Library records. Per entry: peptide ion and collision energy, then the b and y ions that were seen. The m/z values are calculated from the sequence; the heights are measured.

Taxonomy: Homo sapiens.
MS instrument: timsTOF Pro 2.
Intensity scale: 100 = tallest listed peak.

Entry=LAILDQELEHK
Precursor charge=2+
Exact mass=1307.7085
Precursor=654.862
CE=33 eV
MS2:
284.172 55 (y2)
298.213 53 (b3)
411.297 15 (b4)
413.214 47 (y3)
526.298 20 (y4)
526.324 42 (b5)
654.382 30 (b6)
655.341 40 (y5)
783.400 91 (y6)
783.425 26 (b7)
896.509 20 (b8)
898.427 100 (y7)
1011.511 93 (y8)
1025.551 14 (b9)
1124.595 41 (y9)
1195.632 23 (y10)
$$$$

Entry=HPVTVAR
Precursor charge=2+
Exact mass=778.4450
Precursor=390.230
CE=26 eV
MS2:
235.119 8 (b2)
246.156 8 (y2)
334.187 4 (b3)
345.224 4 (y3)
435.235 5 (b4)
446.272 36 (y4)
534.303 4 (b5)
545.341 35 (y5)
605.341 4 (b6)
642.393 100 (y6)
$$$$

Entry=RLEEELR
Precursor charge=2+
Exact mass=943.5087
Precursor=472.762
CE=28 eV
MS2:
270.192 23 (b2)
288.203 34 (y2)
399.235 23 (b3)
417.246 14 (y3)
528.278 28 (b4)
546.288 24 (y4)
657.320 100 (b5)
675.331 36 (y5)
770.404 21 (b6)
788.415 36 (y6)
$$$$

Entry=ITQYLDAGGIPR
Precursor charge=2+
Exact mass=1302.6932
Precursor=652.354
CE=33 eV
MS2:
272.172 11 (y2)
343.198 22 (b3)
442.277 8 (y4)
499.299 12 (y5)
506.261 36 (b4)
570.336 23 (y6)
619.345 18 (b5)
685.363 100 (y7)
734.372 14 (b6)
798.447 32 (y8)
805.409 17 (b7)
862.430 11 (b8)
919.452 13 (b9)
961.510 31 (y9)
1032.536 17 (b10)
1089.569 20 (y10)
1190.616 36 (y11)
$$$$

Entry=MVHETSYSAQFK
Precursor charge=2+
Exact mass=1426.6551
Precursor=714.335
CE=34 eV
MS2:
294.181 75 (y2)
368.175 100 (b3)
493.277 85 (y4)
497.218 49 (b4)
580.309 34 (y5)
598.265 34 (b5)
830.404 34 (y7)
848.361 40 (b7)
931.452 43 (y8)
1060.495 92 (y9)
1134.488 15 (b10)
1197.553 55 (y10)
1281.557 34 (b11)
$$$$

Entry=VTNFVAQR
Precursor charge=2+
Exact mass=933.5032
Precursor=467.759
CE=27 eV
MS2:
201.123 9 (b2)
303.178 6 (y2)
315.166 10 (b3)
374.215 32 (y3)
462.235 14 (b4)
473.283 39 (y4)
561.303 2 (b5)
620.352 29 (y5)
632.340 4 (b6)
734.394 100 (y6)
835.442 43 (y7)
$$$$

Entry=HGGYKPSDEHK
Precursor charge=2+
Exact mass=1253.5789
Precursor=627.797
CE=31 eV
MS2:
413.214 56 (y3)
415.172 48 (b4)
543.267 25 (b5)
712.326 99 (y6)
840.421 35 (y7)
842.379 49 (b8)
971.422 100 (b9)
1060.506 10 (y9)
1108.481 11 (b10)
1117.527 30 (y10)
$$$$